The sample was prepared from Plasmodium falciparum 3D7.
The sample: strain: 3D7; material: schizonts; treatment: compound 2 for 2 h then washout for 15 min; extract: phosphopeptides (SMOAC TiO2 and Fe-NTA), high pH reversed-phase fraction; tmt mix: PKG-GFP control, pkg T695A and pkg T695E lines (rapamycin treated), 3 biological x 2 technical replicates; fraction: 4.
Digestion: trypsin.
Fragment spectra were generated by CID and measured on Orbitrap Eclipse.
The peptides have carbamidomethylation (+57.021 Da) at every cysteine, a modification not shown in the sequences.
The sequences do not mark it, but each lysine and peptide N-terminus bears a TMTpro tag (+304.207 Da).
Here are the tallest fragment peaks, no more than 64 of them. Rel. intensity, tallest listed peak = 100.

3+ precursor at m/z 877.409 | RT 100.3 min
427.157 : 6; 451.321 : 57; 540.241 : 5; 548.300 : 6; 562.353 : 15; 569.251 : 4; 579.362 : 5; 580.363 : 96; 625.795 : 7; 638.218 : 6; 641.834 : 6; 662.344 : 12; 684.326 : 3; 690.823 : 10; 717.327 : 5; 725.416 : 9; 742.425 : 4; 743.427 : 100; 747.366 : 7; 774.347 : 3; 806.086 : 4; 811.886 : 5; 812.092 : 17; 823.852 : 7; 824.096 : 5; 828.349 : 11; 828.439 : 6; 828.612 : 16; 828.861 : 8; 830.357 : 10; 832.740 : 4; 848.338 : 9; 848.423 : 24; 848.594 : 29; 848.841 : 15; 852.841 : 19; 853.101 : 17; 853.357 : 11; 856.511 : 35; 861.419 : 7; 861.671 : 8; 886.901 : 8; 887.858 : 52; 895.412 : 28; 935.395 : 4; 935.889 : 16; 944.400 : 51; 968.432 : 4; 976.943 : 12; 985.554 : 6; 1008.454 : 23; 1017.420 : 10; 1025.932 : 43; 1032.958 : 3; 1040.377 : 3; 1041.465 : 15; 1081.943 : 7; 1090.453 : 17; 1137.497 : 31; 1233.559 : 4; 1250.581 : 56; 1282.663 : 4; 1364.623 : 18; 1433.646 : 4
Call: NENWCEINS[+79.9663]NELYEK (99%)
Mods: phosphorylation on S9 | Molecular formula: C98[13C]14H171N24[15N]4O40PS | Calculated mass: 2629.2017 Da | Share of listed intensity explained: 50% | Bonds covered: 12 of 14 | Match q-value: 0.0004 | Taxon: Plasmodium falciparum | Neutral mass: 2629.205 Da | Residues the ladder does not order: N1-E2, S9-N10
Annotated peaks: 451.321 is y1, 580.363 is y2, 743.427 is y3, 856.511 is y4, 985.554 is y5, 690.823 is y8^2, 747.366 is y9^2, 811.886 is y10^2, 548.300 is b2, 662.344 is b3, 848.423 is b4, 1008.454 is b5, 1137.497 is b6, 1250.581 is b7, 1364.623 is b8, 562.353 is y2-H2O, 725.416 is y3-H2O, 1282.663 is y8-H3PO4, 641.834 is y8-H3PO4^2, 1032.958 is y13-H2O^2, 1233.559 is b7-NH3, 1433.646 is b9-H3PO4